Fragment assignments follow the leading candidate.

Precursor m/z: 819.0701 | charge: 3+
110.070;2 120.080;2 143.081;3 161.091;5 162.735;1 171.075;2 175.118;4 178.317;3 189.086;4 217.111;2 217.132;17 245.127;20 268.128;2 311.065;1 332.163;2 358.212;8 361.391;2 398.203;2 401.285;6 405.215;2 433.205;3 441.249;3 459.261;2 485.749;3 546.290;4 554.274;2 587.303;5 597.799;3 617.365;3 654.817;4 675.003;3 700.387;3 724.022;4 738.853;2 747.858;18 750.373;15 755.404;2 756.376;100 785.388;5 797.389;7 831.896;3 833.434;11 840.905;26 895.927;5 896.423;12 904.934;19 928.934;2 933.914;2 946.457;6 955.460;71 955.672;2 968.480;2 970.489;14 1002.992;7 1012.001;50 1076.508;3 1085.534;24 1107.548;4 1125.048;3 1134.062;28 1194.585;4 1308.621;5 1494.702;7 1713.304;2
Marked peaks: y1 +R 175.118, y3 +LI 401.285, y5 +TD 617.365, y7 +SE 833.434, y8 +H 970.489, y8²⁺ 485.749, y9 +H 1107.548, y9²⁺ 554.274, y10 +S 1194.585, y10²⁺ 597.799, y11 +N 1308.621, y11²⁺ 654.817, y12 +W 1494.702, y12²⁺ 747.858, y13²⁺ +V 797.389, y14²⁺ +S 840.905, y15²⁺ +Q 904.934, y16²⁺ +T 955.460, y17²⁺ +L 1012.001, y18²⁺ +F 1085.534, y18³⁺ 724.022, y19²⁺ +P 1134.062, y19³⁺ 756.376, y20³⁺ +S 785.388, b2 +TS 189.086, b4 +PF 433.205, b5 +L 546.290, y12-H2O²⁺ 738.853, y14-H2O²⁺ 831.896, y15-H2O²⁺ 895.927, y15-NH3²⁺ 896.423, y16-H2O²⁺ 946.457, y17-H2O²⁺ 1002.992, y19-H2O²⁺ 1125.048, b2-H2O 171.075, b3-H2O 268.128, a2 161.091, internal-PF-CO 217.132, internal-PF 245.127, internal-PFL 358.212, internal-PFLT 459.261, H immonium 110.070, F immonium 120.080
Leading candidate: TSPFLTQSVWNSHHSETDLIR - confident
Mods: none | Precursor mass error: -1.8 ppm | Bonds covered: 17 of 20 | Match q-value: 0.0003 | Stretches of unproven order: S15-E16, T17-D18

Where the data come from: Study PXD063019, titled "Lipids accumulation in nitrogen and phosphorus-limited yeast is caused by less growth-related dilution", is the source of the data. Species in the dataset: Yarrowia lipolytica and Rhodotorula toruloides. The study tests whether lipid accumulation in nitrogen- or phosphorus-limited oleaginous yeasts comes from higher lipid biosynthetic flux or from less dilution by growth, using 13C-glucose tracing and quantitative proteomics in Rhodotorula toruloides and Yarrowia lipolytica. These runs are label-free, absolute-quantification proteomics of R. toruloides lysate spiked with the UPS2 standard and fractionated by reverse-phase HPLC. Sample conditions: strain: IFO0880; material: cells; method: label-free data-dependent acquisition, Orbitrap Fusion Lumos. The digestion used trypsin. The experiment used HCD for fragmentation.